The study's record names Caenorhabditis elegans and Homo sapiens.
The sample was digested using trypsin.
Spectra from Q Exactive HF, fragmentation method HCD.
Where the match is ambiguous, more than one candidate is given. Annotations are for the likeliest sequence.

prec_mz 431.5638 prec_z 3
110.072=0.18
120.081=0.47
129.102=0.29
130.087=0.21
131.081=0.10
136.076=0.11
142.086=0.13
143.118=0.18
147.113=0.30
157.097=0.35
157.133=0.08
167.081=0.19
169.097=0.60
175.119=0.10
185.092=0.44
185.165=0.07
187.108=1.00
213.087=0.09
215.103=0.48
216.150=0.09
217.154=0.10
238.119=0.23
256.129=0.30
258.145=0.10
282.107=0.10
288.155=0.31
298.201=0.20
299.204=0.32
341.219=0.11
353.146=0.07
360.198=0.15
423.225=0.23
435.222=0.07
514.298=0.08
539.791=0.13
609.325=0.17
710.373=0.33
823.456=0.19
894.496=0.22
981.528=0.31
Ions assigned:
187.108 → a2
215.103 → b2
120.081 → imm(F)
185.092 → int. PS
157.097 → int. PS-CO
710.373 → y5
981.528 → y8
288.155 → int. TK[+58.0055]
256.129 → int. PSA
147.113 → y1
129.102 → y1-H2O
423.225 → y3
238.119 → int. PSA-H2O
894.496 → y7
130.087 → y1-NH3
167.081 → int. PS-H2O
823.456 → y6
609.325 → y4
360.198 → y9^3
539.791 → y9^2
258.145 → y2-H2O
213.087 → int. DP
435.222 → int. TK[+58.0055]F
Leading candidate: VDPSAITK[+58.0055]FEK
Confidence: fair
Could also be: none close